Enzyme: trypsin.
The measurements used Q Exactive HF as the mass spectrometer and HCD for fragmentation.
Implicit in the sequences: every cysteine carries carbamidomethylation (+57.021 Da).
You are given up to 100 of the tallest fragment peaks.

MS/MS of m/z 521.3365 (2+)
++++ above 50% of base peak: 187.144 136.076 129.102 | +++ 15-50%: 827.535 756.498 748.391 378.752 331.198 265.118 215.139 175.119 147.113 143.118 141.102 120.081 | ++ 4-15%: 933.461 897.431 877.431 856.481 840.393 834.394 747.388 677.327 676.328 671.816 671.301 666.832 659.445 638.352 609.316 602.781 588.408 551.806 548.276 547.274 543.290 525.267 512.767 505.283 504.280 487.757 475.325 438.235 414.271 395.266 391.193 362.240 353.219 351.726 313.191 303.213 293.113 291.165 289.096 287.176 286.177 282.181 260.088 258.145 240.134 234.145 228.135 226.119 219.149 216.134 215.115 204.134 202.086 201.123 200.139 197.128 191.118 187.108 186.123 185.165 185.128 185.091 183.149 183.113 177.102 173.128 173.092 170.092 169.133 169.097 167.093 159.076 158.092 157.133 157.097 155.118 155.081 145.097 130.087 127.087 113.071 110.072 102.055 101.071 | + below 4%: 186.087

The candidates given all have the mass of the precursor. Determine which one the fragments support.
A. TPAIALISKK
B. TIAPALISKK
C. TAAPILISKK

Candidate B, TIAPALISKK. Matches among the b and y ions: 5 for A, 11 for B and 5 for C.

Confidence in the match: firm, 98%
Peaks accounted for:
y1-H2O	129.102
y1-NH3	130.087
y1	147.113
a2	187.144
b2-H2O	197.128
b2	215.139
int APA	240.134
int IAP	282.181
b3	286.177
int IAPA	353.219
y3	362.240
y7++	378.752
int PALI	395.266
y8++	414.271
y4	475.325
y5	588.408
y6	659.445
y7	756.498
y8	827.535